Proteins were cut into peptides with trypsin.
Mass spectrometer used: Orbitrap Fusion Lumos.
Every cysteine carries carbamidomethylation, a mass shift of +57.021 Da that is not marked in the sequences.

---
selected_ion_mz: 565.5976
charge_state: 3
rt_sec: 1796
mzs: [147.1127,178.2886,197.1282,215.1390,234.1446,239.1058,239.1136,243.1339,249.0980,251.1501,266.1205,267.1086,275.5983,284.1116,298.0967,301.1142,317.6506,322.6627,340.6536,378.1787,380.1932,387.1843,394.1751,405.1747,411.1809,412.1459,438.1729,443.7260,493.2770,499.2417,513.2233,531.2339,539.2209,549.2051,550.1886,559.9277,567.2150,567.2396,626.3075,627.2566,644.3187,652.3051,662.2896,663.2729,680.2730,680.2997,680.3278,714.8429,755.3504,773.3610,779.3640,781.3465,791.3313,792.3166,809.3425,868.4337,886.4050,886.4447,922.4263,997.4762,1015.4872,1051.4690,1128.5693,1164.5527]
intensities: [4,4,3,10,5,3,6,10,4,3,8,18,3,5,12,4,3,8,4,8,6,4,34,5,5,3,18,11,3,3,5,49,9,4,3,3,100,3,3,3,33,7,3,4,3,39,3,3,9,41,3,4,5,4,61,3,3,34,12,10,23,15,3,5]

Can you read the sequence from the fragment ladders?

The neutral mass is 1693.771 Da for the 3+ precursor at m/z 565.5976.

y ladder (C-terminus first), start = water + proton (19.018):
y1 147.1127: +128.0949 = K
y2 234.1446: +87.0319 = S
y3 394.1751: +160.0305 = C(+57.02)
y4 531.2339: +137.0588 = H
y5 644.3187: +113.0848 = L/I
y6 773.3610: +129.0423 = E
y7 886.4447: +113.0837 = L/I
y8 1015.4872: +129.0425 = E
y9 1128.5693: +113.0821 = L/I
Gap from the last y ion to MH+: 566.21 = an open gap

b fragments, read from the N-terminus, starting with one proton (1.007):
b2 267.1086: +266.1013 = a gap (could be E + H, in either order)
b4 438.1729: +171.0643 = a gap (could be G + N, in either order)
b5 567.2150: +129.0421 = E
b6 680.2997: +113.0847 = L/I
b7 809.3425: +129.0428 = E
b8 922.4263: +113.0838 = L/I
b9 1051.4690: +129.0427 = E
b10 1164.5527: +113.0837 = L/I

That gives <266.1013><171.0643>ELELELHCSK; these steps do not settle the rest. L = Leu or Ile.

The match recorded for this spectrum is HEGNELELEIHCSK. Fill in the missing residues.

266.1013 Da is HE, whose residues add up to 266.102.
171.0643 Da is GN, whose residues add up to 171.064.
The peptide's calculated mass is 1693.773 Da.

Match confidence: very strong, 99%
Labelled peaks: 147.11 -> y1; 215.14 -> EL-CO internal; 234.14 -> y2; 239.11 -> a2; 243.13 -> EL internal; 249.10 -> b2-H2O; 251.15 -> IH internal; 266.12 -> y4++; 267.11 -> b2; 275.60 -> b5-NH3++; 284.11 -> b5++; 298.10 -> HC internal; 301.11 -> EGN internal; 322.66 -> y5++; 340.65 -> b6++; 378.18 -> y6-H2O++; 380.19 -> EIH internal; 387.18 -> y6++; 394.18 -> y3; 405.17 -> b7++; 411.18 -> IHC internal; 438.17 -> b4; 443.73 -> y7++; 493.28 -> LEIH internal; 499.24 -> y8-H2O++; 513.22 -> y4-H2O; 531.23 -> y4; 539.22 -> a5; 549.21 -> b5-H2O; 550.19 -> b5-NH3; 559.93 -> prec-NH3+++; 567.22 -> b5; 626.31 -> y5-H2O; 644.32 -> y5; 652.31 -> a6; 662.29 -> b6-H2O; 663.27 -> b6-NH3; 680.30 -> b6; 714.84 -> y12++; 755.35 -> y6-H2O; 773.36 -> y6; 779.36 -> y13++; 781.35 -> a7; 791.33 -> b7-H2O; 792.32 -> b7-NH3; 809.34 -> b7; 868.43 -> y7-H2O; 886.44 -> y7; 922.43 -> b8; 997.48 -> y8-H2O; 1015.49 -> y8; 1051.47 -> b9; 1128.57 -> y9; 1164.55 -> b10